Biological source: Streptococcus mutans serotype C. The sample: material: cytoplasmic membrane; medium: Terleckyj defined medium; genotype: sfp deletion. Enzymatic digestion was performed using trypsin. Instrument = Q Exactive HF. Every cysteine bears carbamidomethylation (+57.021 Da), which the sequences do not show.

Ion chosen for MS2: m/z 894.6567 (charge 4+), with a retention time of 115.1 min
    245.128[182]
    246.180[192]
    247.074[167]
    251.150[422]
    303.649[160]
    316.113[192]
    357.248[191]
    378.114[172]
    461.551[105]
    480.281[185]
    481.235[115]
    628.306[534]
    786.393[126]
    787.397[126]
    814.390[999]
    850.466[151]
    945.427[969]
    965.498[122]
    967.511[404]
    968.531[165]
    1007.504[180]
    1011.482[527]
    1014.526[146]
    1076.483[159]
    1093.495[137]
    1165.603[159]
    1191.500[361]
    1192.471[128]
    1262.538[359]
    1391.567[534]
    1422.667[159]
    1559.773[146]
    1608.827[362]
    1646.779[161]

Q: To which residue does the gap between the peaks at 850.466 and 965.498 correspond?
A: The distance between the peaks is 115.032, which fits the residue mass of aspartate (D), 115.027.

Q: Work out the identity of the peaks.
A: 245.128: internal PF, 246.180: y2+, 247.074: internal MD, 251.150: b2+, 316.113: internal DAE, 378.114: internal MMD, 480.281: y4+, 481.235: b4+, 628.306: b5+, 786.393: a6+, 787.397: a6+ iso1, 814.390: b6+, 850.466: y7+, 945.427: b7+, 965.498: y8+, 1011.482: y17++, 1076.483: b8+, 1165.603: y10+, 1191.500: b9+, 1262.538: b10+, 1391.567: b11+, 1559.773: y13+, 1646.779: y14+

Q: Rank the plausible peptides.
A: HLTEFWMMDAEYPFMSHEQSLDLQEAYVK [0.99]

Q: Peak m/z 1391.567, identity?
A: m/z 1391.567 is identified as b11+, representing the first 11 residues (HLTEFWMMDAE), charge 1+.